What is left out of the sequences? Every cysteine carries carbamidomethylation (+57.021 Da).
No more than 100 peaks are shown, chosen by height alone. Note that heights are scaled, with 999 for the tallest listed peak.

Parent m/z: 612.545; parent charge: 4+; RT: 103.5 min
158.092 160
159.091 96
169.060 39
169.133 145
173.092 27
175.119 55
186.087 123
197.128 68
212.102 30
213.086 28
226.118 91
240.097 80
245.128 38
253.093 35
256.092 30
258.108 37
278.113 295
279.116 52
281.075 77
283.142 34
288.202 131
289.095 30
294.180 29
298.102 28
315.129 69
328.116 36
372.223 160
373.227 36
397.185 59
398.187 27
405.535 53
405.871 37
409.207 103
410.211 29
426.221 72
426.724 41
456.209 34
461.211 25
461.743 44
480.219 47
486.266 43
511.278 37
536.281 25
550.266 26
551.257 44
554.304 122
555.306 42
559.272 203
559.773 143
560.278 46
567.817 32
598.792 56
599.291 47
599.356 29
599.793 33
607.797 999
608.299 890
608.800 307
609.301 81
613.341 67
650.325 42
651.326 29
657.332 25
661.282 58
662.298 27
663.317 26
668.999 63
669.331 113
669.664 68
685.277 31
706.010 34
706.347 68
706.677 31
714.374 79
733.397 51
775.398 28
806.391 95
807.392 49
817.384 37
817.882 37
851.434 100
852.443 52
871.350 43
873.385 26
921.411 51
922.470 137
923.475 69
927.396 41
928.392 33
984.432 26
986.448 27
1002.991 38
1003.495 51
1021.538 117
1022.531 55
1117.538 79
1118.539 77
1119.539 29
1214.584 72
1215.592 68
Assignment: NAEQPDDKNDWIVAHDLNPQK
Posterior probability: 0.99
Calculated mass: 2446.1513 Da
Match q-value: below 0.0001
Neutral mass: 2446.151 Da
Peak annotations:
158.09,a2
159.09,imm W
169.06,b2-NH3
186.09,b2
298.10,b3-NH3
315.13,b3
328.12,internal PDD
372.22,y3
373.23,y3 M+1
426.22,y7++
426.72,y7++ M+1
456.21,internal PDDK
461.74,y8++
480.22,internal HDLN
486.27,y4
511.28,y9++
567.82,y10++
599.36,y5
669.00,y17+++
669.33,y17+++ M+1
669.66,y17+++ M+2
685.28,internal PDDKND
714.37,y6
775.40,y13++
851.43,y7
852.44,y7 M+1
922.47,y8
923.48,y8 M+1
1002.99,y17++
1003.50,y17++ M+1
1021.54,y9

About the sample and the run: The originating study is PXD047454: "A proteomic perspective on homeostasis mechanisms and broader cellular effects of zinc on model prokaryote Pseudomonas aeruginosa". Sample organism: Pseudomonas aeruginosa PAO1. Experimental condition: material: cells; medium: M9 minimal medium; time: 16 h (mid-log phase). The digestion used trypsin. Instrument: Q Exactive.